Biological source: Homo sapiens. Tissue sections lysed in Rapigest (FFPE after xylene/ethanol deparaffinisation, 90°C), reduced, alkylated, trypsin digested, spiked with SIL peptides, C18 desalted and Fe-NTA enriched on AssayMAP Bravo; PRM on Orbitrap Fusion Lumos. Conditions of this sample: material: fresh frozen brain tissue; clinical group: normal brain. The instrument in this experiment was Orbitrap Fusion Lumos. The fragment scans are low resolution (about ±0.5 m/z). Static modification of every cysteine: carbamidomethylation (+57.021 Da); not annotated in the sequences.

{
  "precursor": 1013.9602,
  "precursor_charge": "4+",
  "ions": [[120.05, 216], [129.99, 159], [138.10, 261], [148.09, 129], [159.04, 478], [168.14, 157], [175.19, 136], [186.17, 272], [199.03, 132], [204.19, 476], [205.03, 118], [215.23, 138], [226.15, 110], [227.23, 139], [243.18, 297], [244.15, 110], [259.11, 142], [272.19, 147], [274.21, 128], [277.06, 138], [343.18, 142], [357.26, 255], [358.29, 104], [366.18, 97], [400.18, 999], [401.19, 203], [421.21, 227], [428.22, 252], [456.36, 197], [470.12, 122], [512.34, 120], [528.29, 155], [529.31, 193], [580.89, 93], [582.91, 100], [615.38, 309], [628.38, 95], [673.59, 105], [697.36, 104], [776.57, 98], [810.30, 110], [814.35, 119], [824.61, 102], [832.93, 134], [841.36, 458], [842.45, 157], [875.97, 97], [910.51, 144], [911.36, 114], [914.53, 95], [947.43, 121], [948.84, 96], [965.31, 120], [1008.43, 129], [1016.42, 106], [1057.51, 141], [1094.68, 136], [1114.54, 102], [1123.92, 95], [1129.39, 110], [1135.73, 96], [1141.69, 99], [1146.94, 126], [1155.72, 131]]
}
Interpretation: none found